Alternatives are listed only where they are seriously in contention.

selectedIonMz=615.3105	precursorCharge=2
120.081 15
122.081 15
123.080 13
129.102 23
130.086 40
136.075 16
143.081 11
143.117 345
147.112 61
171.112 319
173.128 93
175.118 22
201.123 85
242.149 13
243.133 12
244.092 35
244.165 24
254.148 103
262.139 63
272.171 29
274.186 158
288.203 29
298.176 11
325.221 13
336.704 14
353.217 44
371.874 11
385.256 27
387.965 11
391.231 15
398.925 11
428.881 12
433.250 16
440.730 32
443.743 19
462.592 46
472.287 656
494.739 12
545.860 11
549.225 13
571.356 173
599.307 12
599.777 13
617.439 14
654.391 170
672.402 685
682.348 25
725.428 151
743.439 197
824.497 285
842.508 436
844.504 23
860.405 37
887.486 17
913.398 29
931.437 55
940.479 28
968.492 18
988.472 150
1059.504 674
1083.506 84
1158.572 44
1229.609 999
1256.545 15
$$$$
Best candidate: unknown

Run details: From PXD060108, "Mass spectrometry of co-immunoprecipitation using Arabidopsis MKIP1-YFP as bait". Organism: Arabidopsis thaliana. Sample conditions: strain: Col-0; extract: anti-YFP co-immunoprecipitate. The digestion used trypsin. MS/MS acquired on Q Exactive. Charge deconvolution was applied to those fragments whose charge was readable.